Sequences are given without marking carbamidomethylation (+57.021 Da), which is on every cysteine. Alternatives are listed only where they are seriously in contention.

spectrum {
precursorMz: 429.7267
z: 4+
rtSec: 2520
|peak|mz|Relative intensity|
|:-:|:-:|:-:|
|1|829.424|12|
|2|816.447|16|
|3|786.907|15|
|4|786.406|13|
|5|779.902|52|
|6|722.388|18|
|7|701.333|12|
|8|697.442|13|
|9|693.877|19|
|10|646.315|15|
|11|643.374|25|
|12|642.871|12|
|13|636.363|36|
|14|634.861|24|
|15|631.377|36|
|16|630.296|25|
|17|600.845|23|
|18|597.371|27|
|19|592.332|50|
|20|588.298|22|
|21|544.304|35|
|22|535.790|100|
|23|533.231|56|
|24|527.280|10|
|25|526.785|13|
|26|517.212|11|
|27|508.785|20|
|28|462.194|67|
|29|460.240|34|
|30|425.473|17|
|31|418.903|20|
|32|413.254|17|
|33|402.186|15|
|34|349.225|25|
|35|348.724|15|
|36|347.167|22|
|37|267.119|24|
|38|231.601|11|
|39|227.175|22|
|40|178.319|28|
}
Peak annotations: 231.601 is y4 2+ | 267.119 is y5 2+ | 347.167 is y3 | 418.903 is b12 3+ | 425.473 is parent-NH3 4+ | 462.194 is y4 | 508.785 is c9 2+ | 517.212 is z5 | 526.785 is b10-H2O 2+ | 527.280 is b10-NH3 2+ | 533.231 is y5 | 535.790 is b10 2+ | 544.304 is c10 2+ | 592.332 is b11 2+ | 600.845 is c11 2+ | 630.296 is z6 | 636.363 is c12 2+ | 646.315 is y6 | 693.877 is c13 2+ | 701.333 is z7 | 722.388 is c14 2+ | 779.902 is c15 2+ | 786.406 is z15 2+ | 786.907 is z15 2+ M+1 | 816.447 is c7
Call: QVPHLHSSIALADGDR
Match probability: 0.99
Mods: none
Chemical formula: C73H118N24O24
Calculated mass: 1714.8751 Da
Precursor mass error: +1.5 ppm
Explained intensity: 68%
Bond coverage: 9 of 15

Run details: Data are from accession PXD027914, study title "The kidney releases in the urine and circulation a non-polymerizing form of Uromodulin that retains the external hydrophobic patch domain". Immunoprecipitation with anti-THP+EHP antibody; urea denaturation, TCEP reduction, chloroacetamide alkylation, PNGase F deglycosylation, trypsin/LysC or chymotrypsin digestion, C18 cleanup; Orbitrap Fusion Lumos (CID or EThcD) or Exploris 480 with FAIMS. Recorded for this sample: organism: Homo sapiens; method: Orbitrap Fusion Lumos, trypsin digest, EThcD. Digestion: trypsin. Method used for fragmentation: EThcD.